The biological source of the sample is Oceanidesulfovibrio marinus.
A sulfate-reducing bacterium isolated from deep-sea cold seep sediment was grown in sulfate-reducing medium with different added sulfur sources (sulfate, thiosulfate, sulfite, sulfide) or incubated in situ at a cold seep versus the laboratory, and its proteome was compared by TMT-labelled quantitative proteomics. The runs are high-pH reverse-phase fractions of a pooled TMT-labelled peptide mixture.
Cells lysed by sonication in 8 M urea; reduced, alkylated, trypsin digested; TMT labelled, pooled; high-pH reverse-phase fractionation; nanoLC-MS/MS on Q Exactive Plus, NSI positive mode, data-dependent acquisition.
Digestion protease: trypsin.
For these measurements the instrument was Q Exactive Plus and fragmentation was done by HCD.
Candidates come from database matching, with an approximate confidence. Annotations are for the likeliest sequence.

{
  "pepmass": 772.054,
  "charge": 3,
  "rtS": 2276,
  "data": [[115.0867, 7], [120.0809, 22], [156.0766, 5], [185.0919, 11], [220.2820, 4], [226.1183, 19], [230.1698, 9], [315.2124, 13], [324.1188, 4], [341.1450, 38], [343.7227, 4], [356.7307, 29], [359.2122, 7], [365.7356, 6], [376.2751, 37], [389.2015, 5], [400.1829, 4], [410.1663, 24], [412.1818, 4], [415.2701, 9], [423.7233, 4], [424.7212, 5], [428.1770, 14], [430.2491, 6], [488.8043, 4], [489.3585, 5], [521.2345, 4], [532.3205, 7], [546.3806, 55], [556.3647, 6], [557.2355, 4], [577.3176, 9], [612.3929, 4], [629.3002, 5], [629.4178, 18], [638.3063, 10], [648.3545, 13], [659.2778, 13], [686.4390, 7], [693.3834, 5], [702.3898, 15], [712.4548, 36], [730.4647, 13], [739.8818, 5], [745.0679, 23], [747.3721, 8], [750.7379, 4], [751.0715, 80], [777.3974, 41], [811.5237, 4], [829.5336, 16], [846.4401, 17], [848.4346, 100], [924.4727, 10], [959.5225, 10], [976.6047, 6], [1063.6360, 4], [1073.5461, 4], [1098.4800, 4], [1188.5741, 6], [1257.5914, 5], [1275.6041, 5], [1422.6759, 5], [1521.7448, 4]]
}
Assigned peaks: y1+ +H 156.0766, y5+ 659.2778, y9++ 521.2345, y10+ +G 1098.4800, b5+ 747.3721, b6+ +V 846.4401, b7+ +L 959.5225, whole tag 230.1698
Sequences that fit:
1. [+229.1629]-TEETGVLVSAGPGIDPENYH | 65%
2. something else | 35%